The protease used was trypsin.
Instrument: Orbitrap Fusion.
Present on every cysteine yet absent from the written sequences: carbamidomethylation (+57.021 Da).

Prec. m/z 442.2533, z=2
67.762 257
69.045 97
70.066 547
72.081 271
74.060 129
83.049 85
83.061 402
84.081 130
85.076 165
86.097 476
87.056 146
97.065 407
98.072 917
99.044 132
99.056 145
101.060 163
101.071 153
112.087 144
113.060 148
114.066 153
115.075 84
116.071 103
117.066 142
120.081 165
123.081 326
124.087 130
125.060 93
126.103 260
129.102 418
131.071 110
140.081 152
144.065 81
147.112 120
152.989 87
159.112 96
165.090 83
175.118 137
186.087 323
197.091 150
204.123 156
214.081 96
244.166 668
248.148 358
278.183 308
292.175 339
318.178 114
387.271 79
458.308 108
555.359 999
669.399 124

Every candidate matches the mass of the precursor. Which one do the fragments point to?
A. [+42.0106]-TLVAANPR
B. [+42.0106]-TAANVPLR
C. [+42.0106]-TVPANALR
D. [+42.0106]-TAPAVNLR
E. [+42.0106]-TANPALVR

Pick E, [+42.0106]-TANPALVR.

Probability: 99%
Assignments: P immonium = 70.066, V immonium = 72.081, T immonium = 74.060, L/I immonium = 86.097, N immonium = 87.056, R-NH3 immonium = 112.087, a(1) = 116.071, b(1) = 144.065, y(1) = 175.118, b(2)-H2O = 197.091, y(5)++ = 278.183, y(3) = 387.271, y(4) = 458.308, y(5) = 555.359, y(6) = 669.399